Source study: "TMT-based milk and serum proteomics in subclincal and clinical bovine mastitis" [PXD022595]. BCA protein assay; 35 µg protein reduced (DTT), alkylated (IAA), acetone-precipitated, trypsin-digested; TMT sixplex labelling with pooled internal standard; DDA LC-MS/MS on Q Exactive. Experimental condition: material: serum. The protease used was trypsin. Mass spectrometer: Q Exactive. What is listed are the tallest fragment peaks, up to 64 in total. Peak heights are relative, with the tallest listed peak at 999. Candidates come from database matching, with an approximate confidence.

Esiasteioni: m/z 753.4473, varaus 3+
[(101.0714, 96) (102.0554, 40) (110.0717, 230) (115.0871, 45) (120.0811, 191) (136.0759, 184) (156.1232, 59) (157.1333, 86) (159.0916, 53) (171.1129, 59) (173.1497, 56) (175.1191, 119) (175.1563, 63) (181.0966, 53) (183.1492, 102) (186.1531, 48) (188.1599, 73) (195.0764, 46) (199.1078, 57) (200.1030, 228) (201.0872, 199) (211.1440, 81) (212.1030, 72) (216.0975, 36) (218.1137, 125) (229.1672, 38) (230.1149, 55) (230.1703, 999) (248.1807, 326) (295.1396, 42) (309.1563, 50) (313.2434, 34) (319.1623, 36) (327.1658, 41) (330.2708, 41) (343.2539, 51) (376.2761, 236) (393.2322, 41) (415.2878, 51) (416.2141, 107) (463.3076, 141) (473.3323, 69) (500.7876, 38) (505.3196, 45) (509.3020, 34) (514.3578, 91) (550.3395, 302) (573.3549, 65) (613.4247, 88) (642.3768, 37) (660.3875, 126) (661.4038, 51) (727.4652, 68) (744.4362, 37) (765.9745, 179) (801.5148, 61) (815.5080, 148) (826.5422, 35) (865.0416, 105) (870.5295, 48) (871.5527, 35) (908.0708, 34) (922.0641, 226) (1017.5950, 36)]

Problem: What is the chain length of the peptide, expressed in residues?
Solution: Peptide length = 17 residues.

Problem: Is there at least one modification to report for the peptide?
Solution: Yes, specifically a TMT 6/10/11-plex tag on K3 and a TMT 6/10/11-plex tag on K10.

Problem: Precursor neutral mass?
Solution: Using (m/z − 1.00728) × 3, the mass is 2257.320 Da.

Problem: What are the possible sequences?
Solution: NTK(tmt)SPLFVGK(tmt)VVNPTQA (very high, 99%)

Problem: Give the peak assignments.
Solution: Q immonium = 101.0714 | F immonium = 120.0811 | y2-H2O+ = 200.1030 | y2-NH3+ = 201.0872 | b2+ = 216.0975 | y2+ = 218.1137 | whole tag = 230.1703 | PTQ-H2O internal = 309.1563 | y3+ = 319.1623 | PTQ internal = 327.1658 | y4+ = 416.2141 | b7-NH3++ = 500.7876 | b7++ = 509.3020 | VGK(tmt) internal = 514.3578 | b3+ = 573.3549 | VGK(tmt)V internal = 613.4247 | b4-H2O+ = 642.3768 | b4+ = 660.3875 | b10++ = 765.9745 | b11++ = 815.5080 | b12++ = 865.0416 | b6+ = 870.5295 | b13++ = 922.0641 | b7+ = 1017.5950

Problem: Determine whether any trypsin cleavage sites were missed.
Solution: The peptide has 2, after K3 and K10.

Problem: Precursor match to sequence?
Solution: The error is 0.0 ppm relative to the theoretical m/z of 753.4473.